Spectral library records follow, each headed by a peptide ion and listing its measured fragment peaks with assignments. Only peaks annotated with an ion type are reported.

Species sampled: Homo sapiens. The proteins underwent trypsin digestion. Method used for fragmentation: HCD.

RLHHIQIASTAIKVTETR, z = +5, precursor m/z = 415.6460
110.072	14 H immonium;
175.120	13 y1;
272.660	17 b4^2+;
276.168	25 y2;
329.201	15 b5^2+;
367.215	12 y6^2+;
393.231	100 b6^2+;
407.253	21 b3;
423.757	7 y7^2+;
449.773	21 b7^2+;
459.276	10 y8^2+;
485.294	8 b8^2+;
506.259	26 y4;
509.799	6 y9^2+;
519.804	6 b9-H2O^2+;
544.313	25 b4;
553.318	14 y10^2+;
605.328	39 y5;
657.396	15 b5;
733.423	23 y6;
846.502	6 y7
How sure: 99%

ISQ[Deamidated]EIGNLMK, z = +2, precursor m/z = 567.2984
129.102	6 y1-H2O;
130.086	4 y1-NH3;
147.113	11 y1;
172.072	4 int GN;
173.129	31 a2;
183.113	15 b2-H2O;
189.087	11 int SQ[Deamidated]-CO;
199.071	8 int SQ[Deamidated]-H2O;
201.124	22 b2;
217.082	14 int SQ[Deamidated];
241.083	5 int Q[Deamidated]E-H2O;
259.092	8 int Q[Deamidated]E;
278.154	14 y2;
285.156	19 int IGN;
312.156	12 b3-H2O;
330.167	4 b3;
346.125	18 int SQ[Deamidated]E;
391.238	9 y3;
398.240	4 int IGNL;
416.196	5 int GNLM;
431.214	4 a4;
441.199	5 b4-H2O;
459.209	13 b4;
505.282	9 y4;
562.303	65 y5;
675.386	47 y6;
726.336	5 b7-NH3;
743.358	9 b7;
786.422	11 y7-H2O;
804.430	37 y7;
915.463	11 y8-H2O;
916.454	5 y8-NH3;
933.472	51 y8;
1002.490	9 y9-H2O;
1020.504	100 y9
How sure: 99%

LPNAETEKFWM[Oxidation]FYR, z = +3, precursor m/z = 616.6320
120.081	79 F immonium;
136.076	15 Y immonium;
159.091	24 W immonium;
175.119	42 y1;
183.149	100 a2;
211.144	80 b2;
212.103	91 int PN;
283.141	23 int PNA;
396.223	16 b4;
485.251	54 y3;
568.286	48 y4-CH4SO;
578.939	56 y13^3+;
632.291	24 y4;
726.833	19 y10^2+;
754.372	39 y5-CH4SO;
755.362	16 b7;
762.354	45 y11^2+;
762.849	50 y11^2+ 13C;
818.358	36 y5;
819.372	91 y12^2+;
867.904	24 y13^2+;
901.439	19 y6-CH4SO;
965.433	61 y6
How sure: 99%